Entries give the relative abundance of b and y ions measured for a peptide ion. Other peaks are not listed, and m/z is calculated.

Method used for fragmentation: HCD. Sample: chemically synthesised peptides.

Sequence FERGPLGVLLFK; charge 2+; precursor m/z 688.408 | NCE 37
147.1128,62 = y1
277.1183,4 = b2
294.1812,85 = y2
350.6925,1 = b6²⁺
379.2032,4 = b7²⁺
407.2653,18 = y3
428.7374,15 = b8²⁺
433.2194,12 = b3
485.2794,5 = b9²⁺
490.2408,3 = b4
520.3494,8 = y4
541.8215,1 = b10²⁺
550.3530,2 = y10²⁺
619.4178,1 = y5
676.4392,3 = y6
700.3777,9 = b6
757.3992,49 = b7
789.5233,1 = y7
856.4676,100 = b8
886.5760,1 = y8
943.5975,3 = y9
969.5516,97 = b9
1082.6357,48 = b10
1099.6986,1 = y10
1229.7041,9 = b11

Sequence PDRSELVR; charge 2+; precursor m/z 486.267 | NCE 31
175.1190,51 = y1
213.0870,3 = b2
274.1874,2 = y2
349.6770,4 = b6²⁺
369.1881,4 = b3
380.2272,100 = y6²⁺
387.2714,13 = y3
399.2112,2 = b7²⁺
437.7407,7 = y7²⁺
516.3140,2 = y4
585.2627,13 = b5
603.3461,17 = y5
698.3468,23 = b6
797.4152,31 = b7

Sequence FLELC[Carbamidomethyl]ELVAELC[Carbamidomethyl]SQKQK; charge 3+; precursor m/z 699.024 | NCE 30
147.1128,11 = y1
261.1598,75 = b2
275.1714,7 = y2
390.2024,33 = b3
403.2664,8 = y3
503.2864,6 = b4
546.2793,7 = y9²⁺
595.8135,11 = y10²⁺
618.3569,8 = y5
652.3556,15 = y11²⁺
716.8768,16 = y12²⁺
778.3876,17 = y6
796.8922,46 = y13²⁺
853.4342,57 = y14²⁺
891.4717,20 = y7
917.9555,100 = y15²⁺
974.4976,13 = y16²⁺
1020.5143,15 = y8
1091.5514,34 = y9
1190.6198,19 = y10
1303.7039,7 = y11

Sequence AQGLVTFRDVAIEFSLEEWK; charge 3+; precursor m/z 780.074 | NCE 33
147.1128,22 = y1
200.1030,75 = b2
257.1244,69 = b3
333.1921,62 = y2
370.2085,12 = b4
462.2347,23 = y3
469.2769,4 = b5
469.7346,4 = y7²⁺
494.7642,4 = b9²⁺
544.2984,6 = b10²⁺
579.8170,7 = b11²⁺
591.2773,25 = y4
704.3614,23 = y5
791.3934,38 = y6
884.9489,10 = y14²⁺
935.4727,50 = y15²⁺
938.4618,47 = y7
985.0069,51 = y16²⁺
988.5211,9 = b9
1041.5490,11 = y17²⁺
1067.5044,31 = y8
1070.0597,100 = y18²⁺
1087.5895,11 = b10
1158.6266,24 = b11
1180.5885,12 = y9
1251.6256,12 = y10
1271.7107,7 = b12
1350.6940,4 = y11
1400.7533,6 = b13

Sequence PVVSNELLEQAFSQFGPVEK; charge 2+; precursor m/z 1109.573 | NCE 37
147.1128,9 = y1
197.1284,100 = b2
276.1554,18 = y2
296.1969,28 = b3
383.2289,10 = b4
472.2766,32 = y4
529.2980,43 = y5
626.3144,21 = b6
676.3665,33 = y6
739.3985,8 = b7
804.4250,9 = y7
891.4570,22 = y8
1038.5255,10 = y9
1109.5837,10 = b10
1366.6637,7 = y12

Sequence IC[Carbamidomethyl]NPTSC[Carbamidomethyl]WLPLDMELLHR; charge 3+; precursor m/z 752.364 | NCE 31
175.1190,13 = y1
274.1220,25 = b2
388.1649,4 = b3
538.3460,9 = y4
562.3000,21 = y9²⁺
618.8421,3 = y10²⁺
667.3886,4 = y5
711.8818,3 = y11²⁺
798.4291,16 = y6
913.4560,23 = y7
934.4633,19 = y15²⁺
991.4847,4 = y16²⁺
1026.5400,10 = y8
1123.5929,100 = y9
1236.6769,12 = y10
1422.7562,4 = y11

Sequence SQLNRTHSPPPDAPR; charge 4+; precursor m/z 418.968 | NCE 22
136.5895,7 = y2²⁺
172.1080,5 = y3²⁺
175.1190,10 = y1
216.0979,15 = b2
272.1717,69 = y2
278.1479,6 = y5²⁺
308.8264,6 = b8³⁺
326.6743,6 = y6²⁺
329.1819,2 = b3
341.1773,22 = b9³⁺
343.2088,73 = y3
373.5282,9 = b10³⁺
375.2007,13 = y7²⁺
405.8792,2 = b11³⁺
419.2199,90 = b7²⁺
443.2249,1 = b4
444.2215,15 = b12³⁺
448.8971,3 = y12³⁺
458.2358,100 = y4
462.7359,68 = b8²⁺
467.9005,1 = b13³⁺
486.5918,19 = y13³⁺
511.2623,95 = b9²⁺
529.2780,6 = y14³⁺
537.7700,1 = y10²⁺
555.2885,80 = y5
559.7887,41 = b10²⁺
608.3151,1 = b11²⁺
652.3413,6 = y6
665.8286,50 = b12²⁺
701.3471,3 = b13²⁺
749.3940,1 = y7
837.4326,1 = b7
924.4646,5 = b8

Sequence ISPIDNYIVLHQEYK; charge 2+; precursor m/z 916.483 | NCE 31
147.1128,12 = y1
201.1234,12 = b2
298.1761,13 = b3
310.1761,36 = y2
411.2602,3 = b4
439.2187,11 = y3
526.2871,3 = b5
567.2773,32 = y4
596.8217,2 = y9²⁺
640.3301,3 = b6
653.8431,5 = y10²⁺
704.3362,77 = y5
711.3566,14 = y11²⁺
767.8986,6 = y12²⁺
803.3934,9 = b7
816.4250,100 = y13²⁺
817.4203,88 = y6
859.9410,23 = y14²⁺
916.4775,93 = b8
916.4887,93 = y7
1015.5459,3 = b9
1029.5728,55 = y8
1192.6361,20 = y9
1265.6888,1 = b11
1306.6790,21 = y10
1421.7059,34 = y11
1522.7900,1 = b13
1534.7900,6 = y12
1631.8428,6 = y13